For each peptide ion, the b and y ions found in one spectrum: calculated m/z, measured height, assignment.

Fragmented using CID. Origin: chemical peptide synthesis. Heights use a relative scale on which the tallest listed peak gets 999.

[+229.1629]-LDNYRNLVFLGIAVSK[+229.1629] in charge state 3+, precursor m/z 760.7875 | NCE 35
343.254	50	b1
376.276	270	y1
446.248	50	b5²⁺
458.281	210	b2
458.805	40	y7²⁺
463.308	410	y2
503.269	70	b6²⁺
532.339	30	y8²⁺
559.811	80	b7²⁺
562.376	380	y3
572.324	60	b3
609.346	290	b8²⁺
633.413	589	y4
638.416	30	y10²⁺
682.880	529	b9²⁺
695.437	30	y11²⁺
735.387	90	b4
739.422	579	b10²⁺
746.497	180	y5
767.933	729	b11²⁺
773.488	40	y12²⁺
803.519	400	y6
824.475	679	b12²⁺
855.019	60	y13²⁺
859.993	999	b13²⁺
891.489	20	b5
909.527	400	b14²⁺
912.041	549	y14²⁺
916.603	130	y7
953.043	270	b15²⁺
969.554	140	y15²⁺
1005.531	20	b6
1063.671	420	y8
1118.616	20	b7
1162.740	20	y9
1217.684	60	b8
1275.824	20	y10
1364.752	60	b9
1389.867	10	y11
1477.836	20	b10
1534.858	30	b11
1647.942	10	b12

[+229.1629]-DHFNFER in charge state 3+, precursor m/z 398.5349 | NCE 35
175.119	90	y1
241.632	250	b2²⁺
283.140	20	y4²⁺
304.162	80	y2
315.166	190	b3²⁺
345.197	140	b1
356.674	330	y5²⁺
372.187	400	b4²⁺
425.204	50	y6²⁺
445.722	60	b5²⁺
451.230	470	y3
482.256	999	b2
510.243	70	b6²⁺
565.273	609	y4
629.324	30	b3
712.341	120	y5

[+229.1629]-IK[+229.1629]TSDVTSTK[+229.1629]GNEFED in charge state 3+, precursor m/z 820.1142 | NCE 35
343.254	40	b1
401.284	40	b3²⁺
444.800	60	b4²⁺
502.313	999	b5²⁺
551.847	200	b6²⁺
584.788	40	y8²⁺
602.371	180	b7²⁺
628.304	40	y9²⁺
645.887	120	b8²⁺
678.828	80	y10²⁺
696.411	60	b9²⁺
700.512	20	b2
728.362	20	y11²⁺
801.560	80	b3
875.040	200	b10²⁺
903.551	80	b11²⁺
960.572	160	b12²⁺
1003.619	100	b5
1025.093	300	b13²⁺
1058.544	80	y15²⁺
1067.521	100	y7
1098.628	100	b14²⁺
1102.687	60	b6
1168.568	60	y8
1203.735	40	b7
1255.600	120	y9
1356.648	80	y10
1455.716	180	y11

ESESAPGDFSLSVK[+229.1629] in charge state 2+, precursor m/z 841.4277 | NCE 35
346.124	10	b3
376.276	250	y1
433.157	30	b4
475.344	90	y2
504.194	130	b5
541.308	20	y8²⁺
562.376	170	y3
589.835	659	y9²⁺
601.246	30	b6
625.353	100	y10²⁺
658.268	20	b7
668.869	40	y11²⁺
675.460	90	y4
733.390	100	y12²⁺
762.492	160	y5
773.295	50	b8
776.906	130	y13²⁺
909.561	100	y6
920.363	50	b9
1007.395	30	b10
1024.588	50	y7
1081.609	50	y8
1120.479	50	b11
1178.662	999	y9
1207.511	30	b12
1249.699	30	y10
1306.580	90	b13
1336.731	20	y11

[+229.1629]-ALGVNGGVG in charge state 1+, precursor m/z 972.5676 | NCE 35
301.207	90	b1
414.291	190	b2
471.313	310	b3
570.381	330	b4
672.367	70	y8
684.424	380	b5
741.446	210	b6
798.467	539	b7
897.536	999	b8

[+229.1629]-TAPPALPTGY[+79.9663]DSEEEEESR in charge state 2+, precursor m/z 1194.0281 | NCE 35
331.218	10	b1
391.194	40	y3
402.255	539	b2
499.308	40	b3
520.236	80	y4
596.361	30	b4
649.279	150	y5
667.398	370	b5
755.765	10	y12²⁺
778.321	150	y6
780.482	659	b6
804.291	40	y13²⁺
860.833	40	y14²⁺
877.534	50	b7
896.351	10	y15²⁺
907.364	40	y7
944.878	170	y16²⁺
978.582	80	b8
993.404	739	y17²⁺
994.396	999	y8
1028.923	40	y18²⁺
1035.604	30	b9
1109.423	100	y9
1278.633	40	b10
1352.453	30	y10
1393.660	340	b11
1409.474	110	y11
1510.522	130	y12
1607.574	709	y13
1609.735	100	b13
1720.659	260	y14
1738.777	80	b14
1791.696	270	y15
1867.820	50	b15
1888.748	240	y16
1985.801	709	y17
1996.863	30	b16